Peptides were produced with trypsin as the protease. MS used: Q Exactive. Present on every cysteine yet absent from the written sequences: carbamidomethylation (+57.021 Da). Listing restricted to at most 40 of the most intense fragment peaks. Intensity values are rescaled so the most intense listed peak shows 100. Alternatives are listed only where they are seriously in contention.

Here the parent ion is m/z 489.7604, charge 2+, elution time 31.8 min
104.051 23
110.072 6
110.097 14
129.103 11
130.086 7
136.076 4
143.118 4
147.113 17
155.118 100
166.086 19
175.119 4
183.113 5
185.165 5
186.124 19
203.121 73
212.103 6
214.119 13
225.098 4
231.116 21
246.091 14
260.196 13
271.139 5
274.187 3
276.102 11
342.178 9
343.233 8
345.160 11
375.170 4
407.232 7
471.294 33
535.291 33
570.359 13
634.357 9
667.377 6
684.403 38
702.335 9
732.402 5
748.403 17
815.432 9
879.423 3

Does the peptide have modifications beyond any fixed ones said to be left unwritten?
Yes, this peptide has oxidation on M7.

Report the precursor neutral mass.
977.506 Da, found by subtracting 1.00728 from the m/z and multiplying the difference by 2.

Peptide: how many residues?
Its length is 9 residues.

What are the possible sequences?
* VMNVGAM[+15.9949]IK: near certain, 99%

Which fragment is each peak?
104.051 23 imm. M
110.072 6 ?
110.097 14 ?
129.103 11 y(1)-H2O
130.086 7 y(1)-NH3
136.076 4 ?
143.118 4 ?
147.113 17 y(1)
155.118 100 ?
166.086 19 ?
175.119 4 ?
183.113 5 ?
185.165 5 ?
186.124 19 ?
203.121 73 a(2)
212.103 6 ?
214.119 13 ?
225.098 4 ?
231.116 21 b(2)
246.091 14 ?
260.196 13 y(2)
271.139 5 int(NVG)
274.187 3 ?
276.102 11 int(GAM[+15.9949])
342.178 9 int(NVGA)
343.233 8 y(3)-CH4SO
345.160 11 b(3)
375.170 4 int(VGAM[+15.9949])
407.232 7 y(3)
471.294 33 y(5)-CH4SO
535.291 33 y(5)
570.359 13 y(6)-CH4SO
634.357 9 y(6)
667.377 6 ?
684.403 38 y(7)-CH4SO
702.335 9 ?
732.402 5 ?
748.403 17 y(7)
815.432 9 ?
879.423 3 ?